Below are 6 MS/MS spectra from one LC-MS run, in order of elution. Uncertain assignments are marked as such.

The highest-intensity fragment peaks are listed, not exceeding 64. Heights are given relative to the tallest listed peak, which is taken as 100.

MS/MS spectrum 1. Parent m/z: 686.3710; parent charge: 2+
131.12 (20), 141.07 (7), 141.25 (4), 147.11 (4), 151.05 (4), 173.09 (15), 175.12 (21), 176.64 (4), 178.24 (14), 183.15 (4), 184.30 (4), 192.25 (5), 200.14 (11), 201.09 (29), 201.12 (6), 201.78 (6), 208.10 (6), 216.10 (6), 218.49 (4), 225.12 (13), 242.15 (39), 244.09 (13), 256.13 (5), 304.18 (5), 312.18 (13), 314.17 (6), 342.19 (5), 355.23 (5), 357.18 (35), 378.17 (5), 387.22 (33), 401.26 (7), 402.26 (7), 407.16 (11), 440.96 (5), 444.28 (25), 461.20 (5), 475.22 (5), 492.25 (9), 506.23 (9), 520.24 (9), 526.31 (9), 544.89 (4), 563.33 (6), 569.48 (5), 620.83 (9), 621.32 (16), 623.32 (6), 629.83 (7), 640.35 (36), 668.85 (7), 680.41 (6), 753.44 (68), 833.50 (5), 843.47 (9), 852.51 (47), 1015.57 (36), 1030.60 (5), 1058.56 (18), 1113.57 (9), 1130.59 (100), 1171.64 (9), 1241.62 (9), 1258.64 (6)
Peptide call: IQDYVINTLHR (prob. 0.99)
Molecular formula: C61H98N18O18
Cleavages seen: 9 of 10
Order not fixed by the main ion series: T8-L9
Assignments: 1130.59 -> y9, 753.44 -> y6, 852.51 -> y7, 242.15 -> b2, 1015.57 -> y8, 640.35 -> y5, 357.18 -> b3, 175.12 -> y1, 621.32 -> y10-NH3++, 312.18 -> y2, 225.12 -> b2-NH3, 244.09 -> internal QD, 407.16 -> internal QDY, 506.23 -> internal QDYV, 1113.57 -> y9-NH3, 526.31 -> y4, 620.83 -> y10-H2O++, 520.24 -> b4, 492.25 -> a4, 1241.62 -> y10-NH3, 629.83 -> y10++, 623.32 -> y5-NH3, 1258.64 -> y10, 216.10 -> internal NT, 378.17 -> internal DYV

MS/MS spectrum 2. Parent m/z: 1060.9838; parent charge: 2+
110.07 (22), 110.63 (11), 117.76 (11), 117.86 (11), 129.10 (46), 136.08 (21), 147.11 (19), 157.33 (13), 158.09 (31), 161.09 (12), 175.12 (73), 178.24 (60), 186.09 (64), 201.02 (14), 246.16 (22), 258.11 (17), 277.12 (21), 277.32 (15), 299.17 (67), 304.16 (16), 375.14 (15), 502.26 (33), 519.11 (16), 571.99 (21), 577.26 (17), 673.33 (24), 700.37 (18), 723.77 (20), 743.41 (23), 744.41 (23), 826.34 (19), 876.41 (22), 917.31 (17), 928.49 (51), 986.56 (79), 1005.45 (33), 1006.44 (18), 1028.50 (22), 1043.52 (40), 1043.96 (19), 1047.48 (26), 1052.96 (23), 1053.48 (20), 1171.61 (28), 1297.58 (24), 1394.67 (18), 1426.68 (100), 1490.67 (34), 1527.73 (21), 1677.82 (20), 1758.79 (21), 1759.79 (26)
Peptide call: NAIAC[Carbamidomethyl]TPM[Oxidation]LQEAEVSEDAR (prob. 0.90)
Molecular formula: C85H141N25O34S2
Cleavages seen: 8 of 18
Order not fixed by the main ion series: N1-A2, A4-T6, P7-Q10, A12-V14, S15-D17
Assignments: 1426.68 -> y13-CH4SO, 175.12 -> y1, 299.17 -> b3, 186.09 -> b2, 1490.67 -> y13, 1005.45 -> y9, 158.09 -> a2, 1759.79 -> y16-CH4SO 13C, 246.16 -> y2, 876.41 -> y8, 1527.73 -> y14-CH4SO, 1758.79 -> y16-CH4SO, 577.26 -> y5

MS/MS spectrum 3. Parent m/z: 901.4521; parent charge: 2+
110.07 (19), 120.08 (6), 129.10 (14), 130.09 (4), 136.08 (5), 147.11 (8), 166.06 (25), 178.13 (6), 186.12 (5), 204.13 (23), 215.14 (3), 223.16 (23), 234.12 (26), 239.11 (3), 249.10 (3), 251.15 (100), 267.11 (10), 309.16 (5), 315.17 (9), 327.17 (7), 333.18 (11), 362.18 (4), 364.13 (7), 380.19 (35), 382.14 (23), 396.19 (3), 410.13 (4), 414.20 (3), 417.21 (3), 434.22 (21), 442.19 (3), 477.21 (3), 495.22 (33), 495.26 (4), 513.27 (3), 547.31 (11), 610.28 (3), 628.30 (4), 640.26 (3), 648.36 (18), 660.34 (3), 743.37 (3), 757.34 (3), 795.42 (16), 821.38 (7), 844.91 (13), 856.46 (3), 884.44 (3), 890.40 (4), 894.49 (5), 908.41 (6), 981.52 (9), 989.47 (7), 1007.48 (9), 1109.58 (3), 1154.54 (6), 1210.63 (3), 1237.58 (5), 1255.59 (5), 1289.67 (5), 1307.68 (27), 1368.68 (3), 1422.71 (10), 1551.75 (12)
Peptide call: LHEDPTQSVFTLTEGK (prob. 0.99)
Molecular formula: C79H124N20O28
Cleavages seen: 15 of 15
Order not fixed by the main ion series: none
Assignments: 251.15 -> b2, 380.19 -> b3, 495.22 -> b4, 1307.68 -> y12, 223.16 -> a2, 204.13 -> y2, 382.14 -> internal HED, 434.22 -> y4, 110.07 -> Imm-H, 648.36 -> y6, 795.42 -> y7, 129.10 -> y1-H2O, 844.91 -> y15++, 1551.75 -> y14, 547.31 -> y5, 333.18 -> y3, 1422.71 -> y13, 267.11 -> internal HE, 315.17 -> y3-H2O, 981.52 -> y9, 1007.48 -> b9, 147.11 -> y1, 327.17 -> internal PTQ, 364.13 -> internal HED-H2O, 989.47 -> b9-H2O, 821.38 -> b7, 120.08 -> Imm-F, 908.41 -> b8, 1154.54 -> b10, 1237.58 -> b11-H2O, 1289.67 -> y12-H2O, 186.12 -> y2-H2O, 1255.59 -> b11, 894.49 -> y8, 309.16 -> internal PTQ-H2O, 130.09 -> y1-NH3, 890.40 -> b8-H2O, 362.18 -> b3-H2O, 628.30 -> b11++, 513.27 -> internal PTQSV, 660.34 -> internal PTQSVF, 477.21 -> b4-H2O, 1210.63 -> y11, 414.20 -> internal PTQS, 215.14 -> internal TL, 239.11 -> internal HE-CO, 1109.58 -> y10, 249.10 -> internal HE-H2O, 442.19 -> internal DPTQ, 1368.68 -> b12

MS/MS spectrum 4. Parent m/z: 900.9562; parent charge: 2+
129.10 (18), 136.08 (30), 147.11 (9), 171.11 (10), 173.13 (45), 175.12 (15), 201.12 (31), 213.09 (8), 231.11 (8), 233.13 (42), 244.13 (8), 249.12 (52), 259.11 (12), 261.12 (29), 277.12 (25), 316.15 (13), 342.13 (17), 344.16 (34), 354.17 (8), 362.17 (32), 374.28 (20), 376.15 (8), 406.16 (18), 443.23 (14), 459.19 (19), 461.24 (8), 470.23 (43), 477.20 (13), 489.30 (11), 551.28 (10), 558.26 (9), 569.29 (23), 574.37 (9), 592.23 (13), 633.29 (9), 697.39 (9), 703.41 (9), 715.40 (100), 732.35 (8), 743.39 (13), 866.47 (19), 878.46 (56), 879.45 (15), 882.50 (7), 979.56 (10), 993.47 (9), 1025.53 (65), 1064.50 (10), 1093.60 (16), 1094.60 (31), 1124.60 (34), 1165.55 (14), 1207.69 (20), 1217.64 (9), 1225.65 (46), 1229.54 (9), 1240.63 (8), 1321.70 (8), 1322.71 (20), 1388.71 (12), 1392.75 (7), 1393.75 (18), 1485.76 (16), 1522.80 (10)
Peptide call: SLDPYTVFYPEDKVK (prob. 0.99)
Molecular formula: C85H125N17O26
Cleavages seen: 11 of 14
Order not fixed by the main ion series: S1-L2, P10-E11, K13-V14
Assignments: 715.40 -> y6, 1025.53 -> y8, 878.46 -> y7, 1225.65 -> y10, 173.13 -> a2, 470.23 -> internal PEDK, 233.13 -> internal PY-CO, 1124.60 -> y9, 344.16 -> internal PYT-H2O, 362.17 -> internal PYT, 201.12 -> b2, 136.08 -> Imm-Y, 261.12 -> internal PY, 569.29 -> internal PEDKV, 374.28 -> y3, 129.10 -> y1-H2O, 342.13 -> internal PED, 1485.76 -> y12, 1165.55 -> b10-H2O, 316.15 -> b3, 477.20 -> internal DPYT, 743.39 -> y12++, 1388.71 -> y11, 489.30 -> y4, 147.11 -> y1, 697.39 -> y6-H2O, 558.26 -> b5-H2O, 213.09 -> internal DP, 244.13 -> internal DK, 461.24 -> internal PYTV, 376.15 -> internal DPY

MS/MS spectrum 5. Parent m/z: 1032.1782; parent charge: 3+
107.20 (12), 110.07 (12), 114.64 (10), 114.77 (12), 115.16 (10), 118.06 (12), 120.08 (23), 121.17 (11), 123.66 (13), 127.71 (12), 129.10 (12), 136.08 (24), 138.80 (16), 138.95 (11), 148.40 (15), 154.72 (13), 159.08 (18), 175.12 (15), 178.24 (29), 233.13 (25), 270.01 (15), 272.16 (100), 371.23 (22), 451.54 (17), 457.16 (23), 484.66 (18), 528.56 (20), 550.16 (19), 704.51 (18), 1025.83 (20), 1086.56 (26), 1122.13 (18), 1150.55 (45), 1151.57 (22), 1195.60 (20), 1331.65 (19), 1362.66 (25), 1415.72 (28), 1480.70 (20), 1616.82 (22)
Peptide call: TGLVPDEDTGVLFATVSLEPGM[Oxidation]SQTETRK (prob. 0.60)
Assignments: 272.16 -> b3, 1150.55 -> y10, 1415.72 -> b14, 1086.56 -> y10-CH4SO, 1362.66 -> y25++, 457.16 -> internal PDED, 120.08 -> Imm-F, 371.23 -> b4, 159.08 -> b2, 129.10 -> y1-H2O

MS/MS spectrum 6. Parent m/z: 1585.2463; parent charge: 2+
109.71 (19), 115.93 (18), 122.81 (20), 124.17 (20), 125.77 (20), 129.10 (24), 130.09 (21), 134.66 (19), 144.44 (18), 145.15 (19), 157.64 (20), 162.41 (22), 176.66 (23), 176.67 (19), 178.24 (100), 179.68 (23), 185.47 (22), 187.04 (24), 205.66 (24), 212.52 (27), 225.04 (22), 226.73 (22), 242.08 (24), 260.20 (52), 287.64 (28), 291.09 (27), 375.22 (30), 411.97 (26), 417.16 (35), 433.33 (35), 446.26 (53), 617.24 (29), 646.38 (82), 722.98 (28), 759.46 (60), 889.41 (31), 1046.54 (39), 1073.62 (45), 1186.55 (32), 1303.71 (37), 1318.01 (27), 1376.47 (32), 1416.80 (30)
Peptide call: YAETDEAMPAPYGNNELTETNVISIADLK (prob. 0.90)
Molecular formula: C137H213N33O51S
Cleavages seen: 8 of 28
Order not fixed by the main ion series: Y1-E16, T18-E19, T20-V22, S24-I25, L28-K29
Assignments: 646.38 -> y6, 759.46 -> y7, 446.26 -> y4, 260.20 -> y2, 1073.62 -> y10, 1303.71 -> y12, 417.16 -> internal AETD, 1416.80 -> y13, 375.22 -> y3, 129.10 -> y1-H2O, 130.09 -> y1-NH3

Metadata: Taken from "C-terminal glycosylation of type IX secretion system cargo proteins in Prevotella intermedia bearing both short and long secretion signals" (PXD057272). The sample is from Prevotella intermedia ATCC 25611 = DSM 20706. Experimental condition: strain: ATCC 25611; medium: brain-heart infusion and tryptic soy broth with hemin, vitamin K and cysteine; time: 24 h growth. Digestion enzyme: trypsin. The measurements were made on Orbitrap Fusion Lumos.